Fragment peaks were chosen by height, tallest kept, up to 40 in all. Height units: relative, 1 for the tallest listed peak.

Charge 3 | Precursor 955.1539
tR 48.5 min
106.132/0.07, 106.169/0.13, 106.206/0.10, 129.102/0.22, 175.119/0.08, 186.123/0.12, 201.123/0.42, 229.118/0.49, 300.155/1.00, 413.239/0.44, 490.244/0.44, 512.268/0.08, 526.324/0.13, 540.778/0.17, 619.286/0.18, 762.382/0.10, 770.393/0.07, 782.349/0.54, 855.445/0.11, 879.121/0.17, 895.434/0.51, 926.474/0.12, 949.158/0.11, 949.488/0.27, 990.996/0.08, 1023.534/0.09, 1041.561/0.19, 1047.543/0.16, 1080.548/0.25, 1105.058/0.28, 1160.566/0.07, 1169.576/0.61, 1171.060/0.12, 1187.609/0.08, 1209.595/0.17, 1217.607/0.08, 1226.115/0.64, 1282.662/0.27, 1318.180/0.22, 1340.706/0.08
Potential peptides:
1. DLALLEDLERTAGGSLEGKLYEPMSR	0.99
Modified residues: none; Chemical formula: C123H203N33O43S; Calculated mass: 2862.4433 Da; Bonds covered: 17 of 25; Protein: Multifunctional fusion protein (murB, B2UPW2); Species: Akkermansia muciniphila; Order taken from the database: D1-L2, R10-A12, G13-L16, P23-S25
Ion assignments: 175.119 y1 | 186.123 internal-GK | 201.123 a2 | 229.118 b2 | 300.155 b3 | 413.239 b4 | 490.244 y4 | 512.268 y8^2+ | 526.324 b5 | 540.778 y9^2+ | 619.286 y5 | 762.382 y14^2+ | 770.393 b7 | 782.349 y6 | 855.445 y23^3+ | 879.121 y24^3+ | 895.434 y7 | 926.474 y17^2+ | 949.158 precursor-H2O^3+ | 949.488 precursor-NH3^3+ | 990.996 y18^2+ | 1023.534 y8 | 1041.561 b20^2+ | 1047.543 y19^2+ | 1080.548 y9 | 1105.058 y20^2+ | 1160.566 y21-H2O^2+ | 1169.576 y21^2+ | 1187.609 b22^2+ | 1209.595 y10 | 1217.607 y22-NH3^2+ | 1226.115 y22^2+ | 1282.662 y23^2+ | 1318.180 y24^2+ | 1340.706 b12

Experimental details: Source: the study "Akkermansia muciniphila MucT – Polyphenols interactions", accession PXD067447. The sample originates from Akkermansia muciniphila ATCC BAA-835. The sample: strain: MucT (ATCC BAA-835); material: cells; medium: basal medium; treatment: vehicle control; time: 21 h. The digestion used trypsin. Acquisition details: instrument Orbitrap Exploris 480, fragmentation HCD.